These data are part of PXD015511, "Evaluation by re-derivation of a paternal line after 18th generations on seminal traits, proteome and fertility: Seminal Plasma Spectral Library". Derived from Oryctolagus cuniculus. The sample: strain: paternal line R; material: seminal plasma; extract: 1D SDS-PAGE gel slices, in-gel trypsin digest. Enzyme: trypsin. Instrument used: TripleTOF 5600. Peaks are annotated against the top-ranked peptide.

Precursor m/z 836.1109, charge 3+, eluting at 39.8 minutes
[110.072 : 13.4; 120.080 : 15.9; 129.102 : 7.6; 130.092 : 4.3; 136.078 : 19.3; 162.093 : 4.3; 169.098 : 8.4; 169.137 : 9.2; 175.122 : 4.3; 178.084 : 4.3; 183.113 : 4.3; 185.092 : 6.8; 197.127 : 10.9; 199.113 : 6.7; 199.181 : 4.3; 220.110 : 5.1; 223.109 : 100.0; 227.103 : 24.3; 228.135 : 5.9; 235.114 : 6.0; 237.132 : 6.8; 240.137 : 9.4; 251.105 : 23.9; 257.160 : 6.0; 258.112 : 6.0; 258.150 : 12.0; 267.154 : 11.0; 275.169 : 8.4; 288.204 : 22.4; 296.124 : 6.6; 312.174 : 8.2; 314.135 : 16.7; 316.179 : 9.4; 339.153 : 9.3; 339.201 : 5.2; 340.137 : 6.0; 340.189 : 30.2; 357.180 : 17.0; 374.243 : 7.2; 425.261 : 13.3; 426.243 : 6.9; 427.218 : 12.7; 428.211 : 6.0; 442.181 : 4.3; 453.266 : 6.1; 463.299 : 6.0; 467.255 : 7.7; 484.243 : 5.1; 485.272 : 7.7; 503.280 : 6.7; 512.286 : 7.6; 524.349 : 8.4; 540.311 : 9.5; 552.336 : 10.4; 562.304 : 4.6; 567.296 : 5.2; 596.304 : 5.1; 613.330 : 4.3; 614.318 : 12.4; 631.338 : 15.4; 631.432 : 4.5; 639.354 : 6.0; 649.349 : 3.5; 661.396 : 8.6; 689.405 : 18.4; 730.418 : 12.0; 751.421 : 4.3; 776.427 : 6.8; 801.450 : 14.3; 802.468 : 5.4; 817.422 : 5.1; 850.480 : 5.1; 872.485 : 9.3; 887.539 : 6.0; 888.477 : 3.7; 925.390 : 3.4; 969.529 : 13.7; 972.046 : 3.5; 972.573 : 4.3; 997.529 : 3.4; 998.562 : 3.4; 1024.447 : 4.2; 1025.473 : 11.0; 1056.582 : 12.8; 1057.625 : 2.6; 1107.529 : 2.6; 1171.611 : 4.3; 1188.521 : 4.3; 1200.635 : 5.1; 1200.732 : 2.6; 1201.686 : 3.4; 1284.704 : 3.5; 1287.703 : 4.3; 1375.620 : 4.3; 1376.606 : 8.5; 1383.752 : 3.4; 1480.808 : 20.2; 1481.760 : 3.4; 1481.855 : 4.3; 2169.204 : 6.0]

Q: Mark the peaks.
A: 275.169 -> y2 +QK, 374.243 -> y3 +V, 503.280 -> y4 +E, 631.338 -> y5 +Q, 316.179 -> y5^2, 730.418 -> y6 +V, 801.450 -> y7 +A, 872.485 -> y8 +A, 969.529 -> y9 +P, 485.272 -> y9^2, 1056.582 -> y10 +S, 1171.611 -> y11 +D, 1284.704 -> y12 +L, 1383.752 -> y13 +V, 1480.808 -> y14 +P, 972.046 -> y18^2, 2169.204 -> y20 +PE, 251.105 -> b2 +SY, 129.102 -> y1-18, 257.160 -> y2-18, 258.150 -> y2-17, 613.330 -> y5-18, 614.318 -> y5-17, 223.109 -> a2, 240.137 -> internal PAA, 296.124 -> internal SPE-18, 314.135 -> internal SPE, 340.189 -> internal PEL, 357.180 -> internal VQE, 427.218 -> internal SPEL, 596.304 -> internal PAAVQE, 689.405 -> internal PELIVH, 110.072 -> imm H, 136.078 -> imm Y

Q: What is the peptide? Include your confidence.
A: SYSPELIVHPVLDSPAAVQEVQK [very high]

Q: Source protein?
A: ATP-dependent (S)-NAD(P)H-hydrate dehydratase (NAXD, A0A5F9DD43), residues 118 to 140 (other genes whose proteins hold it: 1).